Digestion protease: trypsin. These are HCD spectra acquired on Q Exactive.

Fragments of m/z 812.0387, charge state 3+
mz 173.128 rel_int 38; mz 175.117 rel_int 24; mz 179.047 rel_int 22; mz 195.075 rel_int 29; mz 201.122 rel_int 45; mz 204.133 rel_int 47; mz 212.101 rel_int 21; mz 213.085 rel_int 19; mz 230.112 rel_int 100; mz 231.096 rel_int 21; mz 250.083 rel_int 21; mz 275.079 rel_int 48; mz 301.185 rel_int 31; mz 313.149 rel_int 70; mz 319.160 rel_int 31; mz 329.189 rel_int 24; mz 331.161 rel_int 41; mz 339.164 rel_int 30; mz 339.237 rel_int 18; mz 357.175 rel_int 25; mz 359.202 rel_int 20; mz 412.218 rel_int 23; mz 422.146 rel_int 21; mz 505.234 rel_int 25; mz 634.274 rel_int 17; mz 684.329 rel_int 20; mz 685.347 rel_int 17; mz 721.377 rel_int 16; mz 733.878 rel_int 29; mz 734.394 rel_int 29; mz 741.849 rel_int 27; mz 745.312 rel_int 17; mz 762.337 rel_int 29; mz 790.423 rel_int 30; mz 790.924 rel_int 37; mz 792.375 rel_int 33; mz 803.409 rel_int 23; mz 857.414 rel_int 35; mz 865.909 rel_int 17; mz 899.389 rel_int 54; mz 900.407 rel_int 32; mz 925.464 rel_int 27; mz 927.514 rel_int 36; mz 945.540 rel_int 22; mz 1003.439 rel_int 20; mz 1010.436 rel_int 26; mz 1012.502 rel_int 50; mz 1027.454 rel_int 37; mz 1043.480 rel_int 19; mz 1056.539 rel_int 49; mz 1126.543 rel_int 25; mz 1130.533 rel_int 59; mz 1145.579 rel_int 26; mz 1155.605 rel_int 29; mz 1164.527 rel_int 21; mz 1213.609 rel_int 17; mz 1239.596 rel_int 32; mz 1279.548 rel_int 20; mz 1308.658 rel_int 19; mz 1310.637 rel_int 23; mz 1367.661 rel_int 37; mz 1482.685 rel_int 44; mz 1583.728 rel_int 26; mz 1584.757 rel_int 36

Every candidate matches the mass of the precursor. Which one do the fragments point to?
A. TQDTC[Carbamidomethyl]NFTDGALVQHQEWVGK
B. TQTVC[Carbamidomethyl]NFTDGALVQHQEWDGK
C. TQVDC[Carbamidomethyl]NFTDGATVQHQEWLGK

Option: B; peptide: TQTVC[Carbamidomethyl]NFTDGALVQHQEWDGK. Matched b and y ions stand at 3 for A, 19 for B and 2 for C.

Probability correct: 99%
Labelled peaks: y2 (204.133); y3 (319.160); y4 (505.234); y5 (634.274); y6 (762.337); y7 (899.389); y8 (1027.454); y9 (1126.543); y10 (1239.596); y11 (1310.637); y12 (1367.661); y12^2 (684.329); y13 (1482.685); y13^2 (741.849); y14 (1583.728); y14^2 (792.375); y15^2 (865.909); b2 (230.112); b3 (331.161); y6-17 (745.312); y8-17 (1010.436); y18-18^2 (1043.480); b2-18 (212.101); b2-17 (213.085); b3-18 (313.149); b4-18 (412.218); int. TV-28 (173.128); int. TV (201.122); int. C[Carbamidomethyl]N (275.079); int. DGAL (357.175); int. C[Carbamidomethyl]NF (422.146)